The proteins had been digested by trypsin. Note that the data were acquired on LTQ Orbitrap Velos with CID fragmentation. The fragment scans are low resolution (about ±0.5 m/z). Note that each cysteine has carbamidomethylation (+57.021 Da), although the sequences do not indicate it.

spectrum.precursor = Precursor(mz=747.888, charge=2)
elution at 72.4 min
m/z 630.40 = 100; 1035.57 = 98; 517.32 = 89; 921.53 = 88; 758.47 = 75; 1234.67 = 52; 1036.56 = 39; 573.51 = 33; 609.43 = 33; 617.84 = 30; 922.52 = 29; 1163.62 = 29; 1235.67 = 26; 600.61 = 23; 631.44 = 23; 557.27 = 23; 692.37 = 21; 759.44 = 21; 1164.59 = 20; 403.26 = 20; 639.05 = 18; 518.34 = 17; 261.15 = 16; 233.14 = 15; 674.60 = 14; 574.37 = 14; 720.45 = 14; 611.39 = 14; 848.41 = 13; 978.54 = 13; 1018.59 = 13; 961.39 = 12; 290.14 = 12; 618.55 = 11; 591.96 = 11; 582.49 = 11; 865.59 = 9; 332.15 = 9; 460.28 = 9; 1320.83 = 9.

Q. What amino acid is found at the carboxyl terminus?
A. The residue is arginine (R).

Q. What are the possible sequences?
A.
  FLAQNYQLNLDR, probability 99%

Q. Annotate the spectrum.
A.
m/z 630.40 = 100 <y5>; 1035.57 = 98 <y8>; 517.32 = 89 <y4>; 921.53 = 88 <y7>; 758.47 = 75 <y6>; 1234.67 = 52 <y10>; 1036.56 = 39 <y8 iso1>; 573.51 = 33 <y9-H2O++>; 609.43 = 33 <unassigned>; 617.84 = 30 <y10++>; 922.52 = 29 <y7 iso1>; 1163.62 = 29 <y9>; 1235.67 = 26 <y10 iso1>; 600.61 = 23 <unassigned>; 631.44 = 23 <y5 iso1>; 557.27 = 23 <b5-NH3>; 692.37 = 21 <unassigned>; 759.44 = 21 <y6 iso1>; 1164.59 = 20 <y9 iso1>; 403.26 = 20 <y3>; 639.05 = 18 <unassigned>; 518.34 = 17 <unassigned>; 261.15 = 16 <b2>; 233.14 = 15 <a2>; 674.60 = 14 <y11++>; 574.37 = 14 <b5>; 720.45 = 14 <b6-NH3>; 611.39 = 14 <unassigned>; 848.41 = 13 <b7-NH3>; 978.54 = 13 <b8>; 1018.59 = 13 <y8-NH3>; 961.39 = 12 <unassigned>; 290.14 = 12 <y2>; 618.55 = 11 <unassigned>; 591.96 = 11 <unassigned>; 582.49 = 11 <y9++>; 865.59 = 9 <b7>; 332.15 = 9 <b3>; 460.28 = 9 <b4>; 1320.83 = 9 <b11>.